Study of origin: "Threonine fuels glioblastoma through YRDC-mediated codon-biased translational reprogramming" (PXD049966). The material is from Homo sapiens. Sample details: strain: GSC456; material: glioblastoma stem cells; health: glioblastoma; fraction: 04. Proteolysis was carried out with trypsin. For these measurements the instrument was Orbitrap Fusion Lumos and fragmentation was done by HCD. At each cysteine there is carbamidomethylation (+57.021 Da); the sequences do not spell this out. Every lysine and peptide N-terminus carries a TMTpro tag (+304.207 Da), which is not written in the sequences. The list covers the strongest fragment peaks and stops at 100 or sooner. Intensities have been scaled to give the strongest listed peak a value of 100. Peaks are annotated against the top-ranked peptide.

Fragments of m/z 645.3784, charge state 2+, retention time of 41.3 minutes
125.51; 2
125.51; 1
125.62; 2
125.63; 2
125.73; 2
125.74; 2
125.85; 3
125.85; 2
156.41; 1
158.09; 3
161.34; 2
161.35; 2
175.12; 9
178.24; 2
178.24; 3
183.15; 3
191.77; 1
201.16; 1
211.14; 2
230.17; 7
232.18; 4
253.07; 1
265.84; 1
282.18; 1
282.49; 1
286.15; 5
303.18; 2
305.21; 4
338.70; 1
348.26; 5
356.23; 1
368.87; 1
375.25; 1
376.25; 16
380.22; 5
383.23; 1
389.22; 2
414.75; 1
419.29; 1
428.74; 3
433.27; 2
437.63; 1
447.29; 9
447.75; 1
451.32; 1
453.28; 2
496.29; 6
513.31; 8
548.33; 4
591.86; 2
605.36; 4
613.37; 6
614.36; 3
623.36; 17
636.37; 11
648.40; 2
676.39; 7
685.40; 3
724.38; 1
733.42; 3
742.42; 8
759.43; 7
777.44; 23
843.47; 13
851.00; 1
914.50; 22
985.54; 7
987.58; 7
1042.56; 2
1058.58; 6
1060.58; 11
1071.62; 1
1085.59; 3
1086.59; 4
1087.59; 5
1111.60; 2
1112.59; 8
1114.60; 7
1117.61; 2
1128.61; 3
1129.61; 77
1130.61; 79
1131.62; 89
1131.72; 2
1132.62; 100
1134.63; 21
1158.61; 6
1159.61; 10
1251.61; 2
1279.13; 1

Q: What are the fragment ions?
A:
y1-17: 158.09
y1: 175.12
int. PIA: 282.18
y3-17: 286.15
y3: 303.18
cleaved tag: 305.21
a1: 348.26
b1: 376.25
int. ATPI: 383.23
a2: 419.29
b2: 447.29
y5-17: 496.29
y5: 513.31
b3: 548.33
b4: 605.36
y6: 614.36
precursor-18^2: 636.37
a5: 648.40
b5: 676.39
y7: 685.40
y8: 742.42
b6-18: 759.43
b6: 777.44
y9: 843.47
y10: 914.50
b8: 987.58

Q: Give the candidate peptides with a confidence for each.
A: AATGATPIAGR
ID confidence: confident, 99%
Runners-up: nothing close

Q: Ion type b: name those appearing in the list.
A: b1, b2, b3, b4, b5, b6 and b8.